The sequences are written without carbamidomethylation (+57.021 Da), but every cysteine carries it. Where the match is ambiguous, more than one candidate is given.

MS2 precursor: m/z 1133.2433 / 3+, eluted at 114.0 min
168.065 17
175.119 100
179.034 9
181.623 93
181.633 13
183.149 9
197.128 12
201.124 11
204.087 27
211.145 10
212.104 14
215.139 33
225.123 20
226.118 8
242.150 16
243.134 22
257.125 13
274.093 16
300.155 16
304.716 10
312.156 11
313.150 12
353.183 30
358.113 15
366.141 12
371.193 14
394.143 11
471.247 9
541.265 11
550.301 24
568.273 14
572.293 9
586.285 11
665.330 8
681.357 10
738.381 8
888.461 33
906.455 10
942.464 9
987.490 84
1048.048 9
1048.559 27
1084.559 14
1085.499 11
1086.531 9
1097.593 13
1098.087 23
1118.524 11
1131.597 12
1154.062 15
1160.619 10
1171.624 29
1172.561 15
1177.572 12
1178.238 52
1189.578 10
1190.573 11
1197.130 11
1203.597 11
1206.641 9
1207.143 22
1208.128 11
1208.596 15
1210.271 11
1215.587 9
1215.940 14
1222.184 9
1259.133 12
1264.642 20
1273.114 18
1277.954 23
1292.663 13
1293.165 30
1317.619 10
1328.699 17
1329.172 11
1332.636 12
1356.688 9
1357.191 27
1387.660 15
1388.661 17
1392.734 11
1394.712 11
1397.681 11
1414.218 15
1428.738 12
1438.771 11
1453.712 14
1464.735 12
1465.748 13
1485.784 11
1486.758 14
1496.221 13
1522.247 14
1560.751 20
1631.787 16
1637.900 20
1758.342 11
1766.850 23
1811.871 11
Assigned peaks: {"175.119": "y1", "215.139": "a2", "225.123": "b2-H2O", "243.134": "b2", "471.247": "b4", "572.293": "b5", "888.461": "y7", "1048.048": "y18++", "1097.593": "y19++", "1098.087": "y19++ M+1", "1206.641": "y21++", "1207.143": "y21++ M+1", "1292.663": "y23++", "1293.165": "y23++ M+1", "1356.688": "y25++", "1357.191": "y25++ M+1", "1392.734": "y11"}
Peptide candidates:
#1 EIIDTNGAGDAFVGGFLSQLVYNKPLTECIR [very likely]
Monoisotopic mass: 3396.7024 Da; Mass error: +1.7 ppm; Explained intensity: 23%; Cleavages seen: 11 of 30; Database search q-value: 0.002; From protein: Adenosine kinase (ADK, P55262); Species: Cricetulus griseus; Order not fixed by the main ion series: E1-I2, I3-D4, G7-A8, G9-D10, A11-F12, G14-L20, V21-K24, P25-I30

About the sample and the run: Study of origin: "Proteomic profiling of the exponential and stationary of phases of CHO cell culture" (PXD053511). The analysed material came from Cricetulus griseus. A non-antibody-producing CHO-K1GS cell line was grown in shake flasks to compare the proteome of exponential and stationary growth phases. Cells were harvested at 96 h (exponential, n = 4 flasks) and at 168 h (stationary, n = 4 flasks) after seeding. Sample conditions: strain: CHO-K1GS (non-antibody producing); material: cell pellet; medium: CD FortiCHO with 4 mM L-glutamine; treatment: cycloheximide before harvest; dose: 100 µg/ml for 5 min; time: 96 h (exponential phase). The protease here was trypsin. MS instrument: Orbitrap Eclipse | fragmentation: HCD.